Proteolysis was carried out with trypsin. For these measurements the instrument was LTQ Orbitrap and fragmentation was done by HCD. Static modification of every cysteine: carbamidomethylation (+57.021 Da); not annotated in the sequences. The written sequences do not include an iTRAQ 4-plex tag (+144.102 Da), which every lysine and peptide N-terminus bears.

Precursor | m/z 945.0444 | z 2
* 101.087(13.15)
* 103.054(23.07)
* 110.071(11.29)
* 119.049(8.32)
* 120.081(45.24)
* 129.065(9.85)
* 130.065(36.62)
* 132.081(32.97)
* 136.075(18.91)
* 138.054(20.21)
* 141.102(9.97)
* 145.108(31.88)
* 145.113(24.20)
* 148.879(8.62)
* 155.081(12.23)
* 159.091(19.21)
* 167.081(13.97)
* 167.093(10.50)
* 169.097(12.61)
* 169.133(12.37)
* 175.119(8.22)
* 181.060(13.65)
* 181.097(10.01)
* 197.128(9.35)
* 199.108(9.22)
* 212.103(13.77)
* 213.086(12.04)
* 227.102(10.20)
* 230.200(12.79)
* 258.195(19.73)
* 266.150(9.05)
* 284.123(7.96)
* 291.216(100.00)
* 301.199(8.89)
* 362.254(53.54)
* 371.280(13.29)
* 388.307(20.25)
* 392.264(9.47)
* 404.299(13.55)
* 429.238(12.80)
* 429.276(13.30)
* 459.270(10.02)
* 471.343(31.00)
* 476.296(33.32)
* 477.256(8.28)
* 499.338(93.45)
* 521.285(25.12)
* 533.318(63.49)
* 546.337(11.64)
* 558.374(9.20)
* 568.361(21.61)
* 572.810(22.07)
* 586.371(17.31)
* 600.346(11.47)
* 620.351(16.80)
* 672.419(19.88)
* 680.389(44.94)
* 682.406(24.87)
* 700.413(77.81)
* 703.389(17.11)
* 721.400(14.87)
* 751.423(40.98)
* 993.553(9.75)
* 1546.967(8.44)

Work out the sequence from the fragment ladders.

Precursor m/z 945.0444 at 2+ works out to 1888.074 Da neutral mass.

We read the y series from the C-terminus, starting from water plus a proton (19.018):
y1 291.216: +272.198 = K(+144.10)
y2 362.254: +71.038 = A
y3 476.296: +114.042 = N
y4 533.318: +57.022 = G
y5 680.389: +147.071 = F
y6 751.423: +71.034 = A
y8 993.553: +242.130 = tentatively E + L/I, order unknown
Gap from the last y ion to MH+: 895.53 = a gap, not read here

The b ladder begins at 1.007 (a proton) and is read from the N-terminus:
b1 258.195: +257.188 = L/I with the terminal +144.10
b2 371.280: +113.085 = L/I
b3 499.338: +128.058 = Q
b4 586.371: +87.033 = S
b5 700.413: +114.042 = N

b 700.413 plus y 993.553 differs from the neutral mass plus two protons by 196.12 = tentatively P + V, order unknown

Reading, N- to C-terminus: LLQSN<gap 196.12><gap 242.130>AFGNAK (unresolved stretches are given as masses). L = Leu or Ile.

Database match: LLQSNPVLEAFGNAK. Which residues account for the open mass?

196.12 = PV (calculated 196.121)
242.130 = LE (calculated 242.127)
The whole peptide comes to 1888.066 Da, against 1888.074 measured.

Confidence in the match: almost certain, 99%
Peak labels: 120.081 imm. F, 169.133 int PV-CO, 197.128 int PV, 212.103 int NP, 230.200 a1, 258.195 b1, 291.216 y1, 362.254 y2, 371.280 b2, 459.270 y3-NH3, 471.343 a3, 476.296 y3, 499.338 b3, 533.318 y4, 558.374 a4, 568.361 b4-H2O, 586.371 b4, 672.419 a5, 680.389 y5, 682.406 b5-H2O, 700.413 b5, 751.423 y6, 993.553 y8